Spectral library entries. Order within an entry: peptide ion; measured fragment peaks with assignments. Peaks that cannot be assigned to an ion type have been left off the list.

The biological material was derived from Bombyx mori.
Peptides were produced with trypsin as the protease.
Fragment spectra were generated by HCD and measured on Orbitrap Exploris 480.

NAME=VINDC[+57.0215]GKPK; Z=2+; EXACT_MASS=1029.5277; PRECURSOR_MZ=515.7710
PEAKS
(185.16,100) a2
(818.38,69) y7
(129.10,25) y1-H2O
(213.16,21) b2
(244.17,21) y2
(589.31,16) y5
(704.34,14) y6
(346.15,13) internal-C[+57.0215]GK
(390.11,13) internal-NDC[+57.0215]
(801.36,10) y7-NH3
(931.47,10) y8
(186.12,9) internal-GK
(133.04,8) C(cam) immonium
(230.08,6) internal-ND
(447.13,6) internal-NDC[+57.0215]G
(409.70,6) y7++
(429.28,5) y4
(228.13,5) internal-IN
(147.11,4) y1
(466.24,4) y8++
(226.15,4) y2-H2O
(276.06,3) internal-DC[+57.0215]
(333.09,3) internal-DC[+57.0215]G
(461.18,3) internal-DC[+57.0215]GK
(202.08,2) internal-ND-CO
(218.06,2) internal-C[+57.0215]G
(372.26,2) y3
(800.37,2) y7-H2O
(130.09,2) y1-NH3
(343.16,2) internal-IND
$$$$
Reliability: secure, 99%

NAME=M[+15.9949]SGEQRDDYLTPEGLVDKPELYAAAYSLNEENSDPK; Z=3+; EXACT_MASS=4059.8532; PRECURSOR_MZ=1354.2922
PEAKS
(1312.55,100) b11
(2011.93,68) y18 iso1
(2010.94,42) y18
(284.12,36) internal-PEG
(1211.50,35) b10
(1248.55,33) b11-CH4SO
(1923.85,31) b17 iso1
(935.35,28) b8
(1366.62,25) y12
(611.30,24) internal-PEGLVD
(1922.85,24) b17
(1132.51,24) y10
(1438.65,24) y13 iso1
(1437.66,23) y13
(1294.54,23) b11-H2O
(397.21,22) internal-PEGL
(1508.70,22) y14
(1671.75,21) y15
(340.19,17) internal-PEL
(446.22,17) y4
(1538.64,17) b13
(871.35,16) b8-CH4SO
(560.27,16) y5
(1858.86,15) b17-CH4SO
(496.28,15) internal-PEGLV
(1807.83,15) b16
(1896.87,15) y17-NH3
(932.40,14) y8
(1098.42,14) b9
(1147.51,13) b10-CH4SO
(820.33,12) b7
(468.28,10) internal-KPEL
(1348.61,10) prec-NH3+++
(1045.48,10) y9
$$$$
Reliability: secure, 99%

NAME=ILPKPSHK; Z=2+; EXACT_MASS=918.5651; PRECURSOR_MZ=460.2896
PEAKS
(129.10,100) y1-H2O
(468.26,92) y4
(693.41,84) y6
(199.18,81) a2
(347.21,39) y6++
(147.11,23) y1
(110.07,21) H immonium
(227.18,20) b2
(450.25,19) y4-H2O
(130.09,15) y1-NH3
(675.40,13) y6-H2O
(284.17,13) y2
(596.35,13) y5
(403.75,9) y7++
(676.38,9) y6-NH3
(547.30,8) internal-PKPSH
(266.16,8) y2-H2O
(338.20,8) y6-H2O++
(298.68,7) y5++
$$$$
Reliability: secure, 99%

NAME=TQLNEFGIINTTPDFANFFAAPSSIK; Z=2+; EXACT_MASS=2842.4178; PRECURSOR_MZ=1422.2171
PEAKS
(531.31,100) y5
(1511.75,61) y14
(230.11,51) b2
(602.35,41) y6
(820.46,28) y8
(673.39,28) y7
(1713.83,24) y16
(1612.80,23) y15
(586.28,21) b5
(903.46,20) b8
(1081.57,19) y10
(886.44,18) b8-NH3
(1299.67,18) y12
(343.20,17) b3
(790.38,16) b7
(773.35,16) b7-NH3
(244.09,14) internal-NE
(1153.61,14) y11 iso1
(1152.60,14) y11
(967.52,13) y9
(1827.92,11) y17
(457.24,11) b4
(1016.54,10) b9
(885.45,10) b8-H2O
(448.18,10) internal-NEFG
(569.26,10) b5-NH3
(772.36,10) b7-H2O
(1940.98,9) y18
(391.16,9) internal-NEF
(228.13,9) internal-LN
(733.35,8) b6
(568.27,8) b5-H2O
(545.24,8) internal-PDFAN
(716.33,8) b6-NH3
(692.30,7) internal-PDFANF
(999.52,7) b9-NH3
(715.34,7) b6-H2O
(875.46,7) a8
(347.23,7) y3
$$$$
Reliability: secure, 99%

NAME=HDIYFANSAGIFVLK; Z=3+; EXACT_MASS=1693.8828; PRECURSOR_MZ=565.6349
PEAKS
(529.24,100) b4
(676.31,78) b5
(676.44,65) y6
(747.34,57) b6
(366.18,52) b3
(253.09,50) b2
(260.20,48) y2
(506.33,37) y4
(747.48,22) y7
(359.27,21) y3
(648.31,21) a5
(834.51,18) y8
(861.38,17) b7
(501.25,16) a4
(719.35,15) a6
(465.71,14) b8-H2O++
(348.17,13) b3-H2O
$$$$
Reliability: secure, 99%

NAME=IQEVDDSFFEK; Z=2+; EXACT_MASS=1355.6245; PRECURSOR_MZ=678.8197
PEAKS
(147.11,100) y1
(242.15,92) b2
(1115.49,83) y9
(887.38,60) y7
(423.22,52) y3
(986.45,52) y8
(225.12,41) b2-NH3
(613.27,33) y10-H2O++
(1226.53,26) y10-NH3
(258.15,24) y2-H2O
(772.35,23) y6
(371.19,21) b3
$$$$
Reliability: secure, 99%